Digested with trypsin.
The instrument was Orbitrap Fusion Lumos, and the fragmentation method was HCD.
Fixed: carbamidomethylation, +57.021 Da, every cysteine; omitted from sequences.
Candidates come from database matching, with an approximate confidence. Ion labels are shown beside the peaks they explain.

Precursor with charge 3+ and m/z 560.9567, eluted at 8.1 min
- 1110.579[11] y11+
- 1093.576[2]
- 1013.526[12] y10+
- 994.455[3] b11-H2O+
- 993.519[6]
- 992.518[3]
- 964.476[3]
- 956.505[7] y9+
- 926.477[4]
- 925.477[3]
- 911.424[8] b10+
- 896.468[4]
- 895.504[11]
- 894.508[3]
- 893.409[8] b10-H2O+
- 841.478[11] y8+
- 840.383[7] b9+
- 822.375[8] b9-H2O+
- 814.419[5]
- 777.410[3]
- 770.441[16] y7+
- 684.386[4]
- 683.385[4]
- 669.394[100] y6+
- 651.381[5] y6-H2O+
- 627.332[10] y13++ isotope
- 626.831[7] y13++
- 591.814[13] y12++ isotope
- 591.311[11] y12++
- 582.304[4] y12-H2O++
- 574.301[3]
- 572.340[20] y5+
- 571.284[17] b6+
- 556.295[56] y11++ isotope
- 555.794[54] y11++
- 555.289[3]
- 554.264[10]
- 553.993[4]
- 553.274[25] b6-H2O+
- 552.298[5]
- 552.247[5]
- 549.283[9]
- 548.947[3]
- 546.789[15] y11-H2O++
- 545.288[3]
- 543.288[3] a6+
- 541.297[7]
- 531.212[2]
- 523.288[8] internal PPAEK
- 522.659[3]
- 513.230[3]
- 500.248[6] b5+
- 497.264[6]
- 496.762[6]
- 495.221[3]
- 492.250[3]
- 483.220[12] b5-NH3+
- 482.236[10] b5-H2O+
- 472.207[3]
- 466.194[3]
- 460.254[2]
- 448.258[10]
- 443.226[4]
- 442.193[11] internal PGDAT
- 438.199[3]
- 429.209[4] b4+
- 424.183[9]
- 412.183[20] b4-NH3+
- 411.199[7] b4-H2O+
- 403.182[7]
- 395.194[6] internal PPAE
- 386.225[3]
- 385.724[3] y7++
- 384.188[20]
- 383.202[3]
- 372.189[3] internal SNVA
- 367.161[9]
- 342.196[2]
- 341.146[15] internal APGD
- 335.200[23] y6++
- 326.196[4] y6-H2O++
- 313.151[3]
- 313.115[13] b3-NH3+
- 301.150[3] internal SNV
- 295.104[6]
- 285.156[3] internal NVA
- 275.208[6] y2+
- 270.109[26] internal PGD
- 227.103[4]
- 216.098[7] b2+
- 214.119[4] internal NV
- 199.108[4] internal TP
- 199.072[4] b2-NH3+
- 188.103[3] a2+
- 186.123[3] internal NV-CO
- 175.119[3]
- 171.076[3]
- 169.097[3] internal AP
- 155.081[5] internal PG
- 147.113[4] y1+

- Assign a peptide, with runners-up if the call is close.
  - QSNVAAPGDATPPAEKK, probability 99%

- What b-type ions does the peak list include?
  b2, b4, b5, b6, b9 and b10.